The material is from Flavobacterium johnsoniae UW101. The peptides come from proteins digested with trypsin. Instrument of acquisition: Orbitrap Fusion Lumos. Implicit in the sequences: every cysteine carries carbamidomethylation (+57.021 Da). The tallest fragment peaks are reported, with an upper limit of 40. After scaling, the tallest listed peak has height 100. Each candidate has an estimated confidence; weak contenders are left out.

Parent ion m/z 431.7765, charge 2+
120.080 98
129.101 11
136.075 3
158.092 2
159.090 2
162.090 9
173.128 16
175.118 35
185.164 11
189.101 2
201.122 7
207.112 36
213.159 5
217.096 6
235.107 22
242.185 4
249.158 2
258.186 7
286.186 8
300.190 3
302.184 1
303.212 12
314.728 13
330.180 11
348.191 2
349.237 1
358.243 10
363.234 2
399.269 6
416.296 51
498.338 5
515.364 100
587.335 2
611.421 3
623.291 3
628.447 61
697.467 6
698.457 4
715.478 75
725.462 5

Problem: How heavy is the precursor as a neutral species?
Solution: 861.538 Da, found by subtracting 1.00728 from the m/z and multiplying the difference by 2.

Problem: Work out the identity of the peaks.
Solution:
y1: 175.12
y2: 303.21
y3: 416.30
y4: 515.36
y4(2+): 258.19
y5: 628.45
y5(2+): 314.73
y6: 715.48
y6(2+): 358.24
b2: 235.11
b3: 348.19
y1-NH3: 158.09
y2-NH3: 286.19
y3-NH3: 399.27
y4-NH3: 498.34
y5-NH3: 611.42
y6-H2O: 697.47
y6-NH3: 698.46
y6-H2O(2+): 349.24
b2-H2O: 217.10
b3-H2O: 330.18
a2: 207.11
int SI-CO: 173.13
int IV-CO: 185.16
int SI: 201.12
int IV: 213.16
int LK: 242.19
int SIV: 300.19
immonium F: 120.08

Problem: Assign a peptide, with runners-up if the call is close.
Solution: FSIVLKR [high, 99%]